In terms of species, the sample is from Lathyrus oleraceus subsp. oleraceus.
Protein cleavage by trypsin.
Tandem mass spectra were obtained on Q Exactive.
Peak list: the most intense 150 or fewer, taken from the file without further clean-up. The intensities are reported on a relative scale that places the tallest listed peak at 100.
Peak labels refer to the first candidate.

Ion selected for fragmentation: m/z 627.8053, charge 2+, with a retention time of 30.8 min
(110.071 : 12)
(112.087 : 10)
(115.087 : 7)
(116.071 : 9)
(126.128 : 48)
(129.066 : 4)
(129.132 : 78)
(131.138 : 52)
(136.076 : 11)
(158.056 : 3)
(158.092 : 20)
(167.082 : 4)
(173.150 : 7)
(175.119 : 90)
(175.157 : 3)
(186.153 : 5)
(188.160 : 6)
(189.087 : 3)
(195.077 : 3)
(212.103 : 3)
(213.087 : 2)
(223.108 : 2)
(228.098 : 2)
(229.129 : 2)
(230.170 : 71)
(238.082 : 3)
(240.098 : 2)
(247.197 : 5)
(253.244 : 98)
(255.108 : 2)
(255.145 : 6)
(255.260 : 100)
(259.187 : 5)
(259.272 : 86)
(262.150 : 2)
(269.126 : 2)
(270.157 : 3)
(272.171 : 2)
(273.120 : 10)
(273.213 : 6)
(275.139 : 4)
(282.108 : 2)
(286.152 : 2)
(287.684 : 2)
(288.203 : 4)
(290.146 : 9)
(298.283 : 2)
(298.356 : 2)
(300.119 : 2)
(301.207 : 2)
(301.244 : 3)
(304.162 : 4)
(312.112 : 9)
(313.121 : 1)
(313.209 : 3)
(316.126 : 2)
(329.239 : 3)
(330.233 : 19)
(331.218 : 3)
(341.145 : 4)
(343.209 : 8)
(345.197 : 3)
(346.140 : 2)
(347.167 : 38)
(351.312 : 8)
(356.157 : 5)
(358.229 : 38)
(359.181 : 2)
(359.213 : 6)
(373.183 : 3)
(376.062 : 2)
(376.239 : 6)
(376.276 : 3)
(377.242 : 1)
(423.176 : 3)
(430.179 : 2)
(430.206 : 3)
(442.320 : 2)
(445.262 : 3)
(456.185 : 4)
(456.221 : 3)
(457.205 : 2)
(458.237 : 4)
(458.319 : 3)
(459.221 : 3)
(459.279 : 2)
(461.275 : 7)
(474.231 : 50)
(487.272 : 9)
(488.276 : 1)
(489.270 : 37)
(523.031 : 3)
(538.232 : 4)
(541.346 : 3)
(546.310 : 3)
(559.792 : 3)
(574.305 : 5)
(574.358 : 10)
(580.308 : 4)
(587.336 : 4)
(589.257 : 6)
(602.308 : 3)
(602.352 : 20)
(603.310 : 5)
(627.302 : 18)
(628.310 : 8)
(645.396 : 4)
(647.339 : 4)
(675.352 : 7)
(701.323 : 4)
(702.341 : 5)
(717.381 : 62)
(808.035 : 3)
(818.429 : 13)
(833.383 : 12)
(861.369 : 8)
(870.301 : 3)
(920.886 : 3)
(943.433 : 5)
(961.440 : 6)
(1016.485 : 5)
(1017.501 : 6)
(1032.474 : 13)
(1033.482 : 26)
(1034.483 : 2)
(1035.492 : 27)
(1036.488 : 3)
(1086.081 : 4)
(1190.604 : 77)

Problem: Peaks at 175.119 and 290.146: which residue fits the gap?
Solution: A residue mass of 115.027, that of aspartate (D), matches the observed gap of 115.027.

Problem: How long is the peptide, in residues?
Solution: The peptide has 8 residues.

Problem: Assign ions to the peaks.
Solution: y1 +R at 175.12; y2 +D at 290.15; y4 +TM(ox) at 538.23; b1 +(tmt)-Q at 358.23; b2 +M at 489.27; b3 +L at 602.35; b4 +D at 717.38; b5 +T at 818.43; y1-NH3 at 158.09; y2-NH3 at 273.12; y3-CH4SO at 373.18; y4-CH4SO at 474.23; y5-CH4SO at 589.26; y6-CH4SO at 702.34; y7-CH4SO at 833.38; a1 at 330.23; a2 at 461.28; a3 at 574.36; imm. R-NH3 at 112.09; tag ion at 230.17; tag reporter at 126.13; tag reporter at 129.13; tag reporter at 131.14

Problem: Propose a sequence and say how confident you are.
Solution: (tmt)-QMLDTM(ox)DR (prob. 0.99)